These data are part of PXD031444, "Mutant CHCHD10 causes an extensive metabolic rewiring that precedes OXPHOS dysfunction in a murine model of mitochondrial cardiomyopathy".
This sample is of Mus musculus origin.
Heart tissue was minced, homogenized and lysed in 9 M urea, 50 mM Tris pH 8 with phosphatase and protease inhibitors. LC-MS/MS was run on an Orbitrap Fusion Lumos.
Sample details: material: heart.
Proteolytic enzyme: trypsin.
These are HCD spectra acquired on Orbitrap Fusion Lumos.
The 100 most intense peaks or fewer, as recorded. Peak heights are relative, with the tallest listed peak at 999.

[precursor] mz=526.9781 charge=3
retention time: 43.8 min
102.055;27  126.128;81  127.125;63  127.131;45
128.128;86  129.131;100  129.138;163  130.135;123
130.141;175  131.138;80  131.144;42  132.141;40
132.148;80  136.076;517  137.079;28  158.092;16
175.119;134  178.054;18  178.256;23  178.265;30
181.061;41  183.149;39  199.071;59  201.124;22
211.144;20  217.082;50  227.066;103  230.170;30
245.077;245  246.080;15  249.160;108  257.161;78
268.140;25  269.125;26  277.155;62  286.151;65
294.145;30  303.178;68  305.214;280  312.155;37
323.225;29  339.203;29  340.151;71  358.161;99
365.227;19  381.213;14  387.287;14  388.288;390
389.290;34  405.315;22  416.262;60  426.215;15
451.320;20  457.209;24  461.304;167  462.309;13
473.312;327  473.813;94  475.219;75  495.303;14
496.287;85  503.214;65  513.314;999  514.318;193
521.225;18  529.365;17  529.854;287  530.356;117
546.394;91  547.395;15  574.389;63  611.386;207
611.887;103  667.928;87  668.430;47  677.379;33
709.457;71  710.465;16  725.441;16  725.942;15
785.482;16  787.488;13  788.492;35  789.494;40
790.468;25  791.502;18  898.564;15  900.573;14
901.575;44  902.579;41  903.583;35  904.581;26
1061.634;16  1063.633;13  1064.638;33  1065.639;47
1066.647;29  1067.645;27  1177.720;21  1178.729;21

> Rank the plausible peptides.
1) EDLYLK[TMTpro]PIQR - very strong

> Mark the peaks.
102.055 a1, 126.128 reporter ion, 127.125 reporter ion, 127.131 reporter ion, 128.128 reporter ion, 129.131 reporter ion, 129.138 reporter ion, 130.135 reporter ion, 130.141 reporter ion, 131.138 reporter ion, 131.144 reporter ion, 132.141 reporter ion, 132.148 reporter ion, 136.076 immonium Y, 137.079 immonium Y iso1, 158.092 y1-17, 175.119 y1, 183.149 int. PI-28, 211.144 int. PI, 217.082 a2, 227.066 b2-18, 245.077 b2, 246.080 b2 iso1, 249.160 int. LY-28, 257.161 y4(2+), 277.155 int. LY, 286.151 y2-17, 303.178 y2, 305.214 intact tag, 339.203 int. PIQ, 340.151 b3-18, 358.161 b3, 416.262 y3, 473.312 y5(2+), 473.813 y5(2+) iso1, 495.303 y4-18, 496.287 y4-17, 503.214 b4-18, 513.314 y4, 514.318 y4 iso1, 521.225 b4, 529.854 y6(2+), 530.356 y6(2+) iso1, 546.394 int. LK[TMTpro], 547.395 int. LK[TMTpro] iso1, 611.386 y7(2+), 611.887 y7(2+) iso1, 667.928 y8(2+), 668.430 y8(2+) iso1, 709.457 int. YLK[TMTpro], 710.465 int. YLK[TMTpro] iso1, 725.441 y9(2+), 725.942 y9(2+) iso1

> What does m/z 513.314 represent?
mz=513.314; ion=y4; description=the last 4 residues (PIQR), charge 1+

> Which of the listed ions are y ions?
y1, y2, y3, y4, y5, y6, y7, y8 and y9.

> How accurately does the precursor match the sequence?
From the calculated m/z, 526.9773, an error of +1.4 ppm follows.

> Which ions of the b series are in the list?
b2, b3 and b4.